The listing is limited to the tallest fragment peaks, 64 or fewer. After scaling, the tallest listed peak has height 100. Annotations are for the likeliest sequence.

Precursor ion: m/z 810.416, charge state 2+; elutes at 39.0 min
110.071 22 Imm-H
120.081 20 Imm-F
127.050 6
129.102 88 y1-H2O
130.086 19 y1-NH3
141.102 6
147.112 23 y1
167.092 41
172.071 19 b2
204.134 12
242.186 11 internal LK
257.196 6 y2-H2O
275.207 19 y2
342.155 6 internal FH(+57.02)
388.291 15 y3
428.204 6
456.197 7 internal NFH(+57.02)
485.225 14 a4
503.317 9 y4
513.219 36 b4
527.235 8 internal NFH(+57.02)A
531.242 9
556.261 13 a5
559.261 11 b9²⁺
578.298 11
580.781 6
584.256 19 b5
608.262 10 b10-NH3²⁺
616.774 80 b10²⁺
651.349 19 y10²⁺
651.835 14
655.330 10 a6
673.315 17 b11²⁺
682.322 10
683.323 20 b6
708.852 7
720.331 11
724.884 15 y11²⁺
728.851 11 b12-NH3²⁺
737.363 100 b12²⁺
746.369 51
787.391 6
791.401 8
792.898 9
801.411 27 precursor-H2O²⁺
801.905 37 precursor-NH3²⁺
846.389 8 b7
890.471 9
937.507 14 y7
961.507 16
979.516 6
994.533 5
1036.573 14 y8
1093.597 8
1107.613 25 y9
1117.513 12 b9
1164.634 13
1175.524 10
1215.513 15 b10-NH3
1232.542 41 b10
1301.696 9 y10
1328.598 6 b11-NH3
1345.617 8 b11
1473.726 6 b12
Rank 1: GNFH(+57.02)AVYRDDLKK - fair
Neutral mass: 1618.817 Da

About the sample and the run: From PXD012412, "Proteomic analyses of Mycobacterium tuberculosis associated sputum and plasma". The study covers Mycobacterium tuberculosis and Homo sapiens. Recorded for this sample: extract: FASP tryptic digest. Proteolysis was carried out with trypsin. For these measurements the instrument was Q Exactive and fragmentation was done by HCD.